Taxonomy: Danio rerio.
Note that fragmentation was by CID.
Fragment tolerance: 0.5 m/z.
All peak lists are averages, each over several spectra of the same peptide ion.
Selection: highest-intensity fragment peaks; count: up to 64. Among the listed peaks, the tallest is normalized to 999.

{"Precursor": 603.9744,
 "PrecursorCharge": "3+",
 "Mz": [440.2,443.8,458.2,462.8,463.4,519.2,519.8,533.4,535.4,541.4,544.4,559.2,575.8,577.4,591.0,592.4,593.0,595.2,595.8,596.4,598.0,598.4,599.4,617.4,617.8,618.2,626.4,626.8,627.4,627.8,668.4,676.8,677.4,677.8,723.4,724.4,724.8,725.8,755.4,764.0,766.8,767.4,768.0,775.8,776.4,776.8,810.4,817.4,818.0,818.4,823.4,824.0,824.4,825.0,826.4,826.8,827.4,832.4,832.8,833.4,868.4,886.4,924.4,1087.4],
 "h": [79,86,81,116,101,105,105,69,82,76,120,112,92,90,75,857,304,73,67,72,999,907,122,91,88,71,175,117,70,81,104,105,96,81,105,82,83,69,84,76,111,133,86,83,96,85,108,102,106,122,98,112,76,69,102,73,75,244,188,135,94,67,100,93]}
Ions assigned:
| m/z | ion |
|---|---|
| 592.4 | y5 |
| 723.4 | y6 |
| 810.4 | y7 |
| 924.4 | y8 |
| 462.8 | y8^2+ |
| 519.2 | y9^2+ |
| 575.8 | y10^2+ |
| 626.4 | y11^2+ |
| 676.8 | y12^2+ |
| 826.4 | y15^2+ |
| 458.2 | b5 |
| 559.2 | b6 |
| 886.4 | b9 |
| 443.8 | b9^2+ |
| 544.4 | b11^2+ |
| 775.8 | b15^2+ |
| 832.4 | b16^2+ |
| 440.2 | b5-18 |
| 541.4 | b6-18 |
| 598.0 | precursor-18^3+ |
Peptide matches:
1. GTGELTTLLNSMC[Carbamidomethyl]TAIK (confidence 99%)
Mods: carbamidomethylation on C13 | Calculated monoisotopic mass: 1808.9012 Da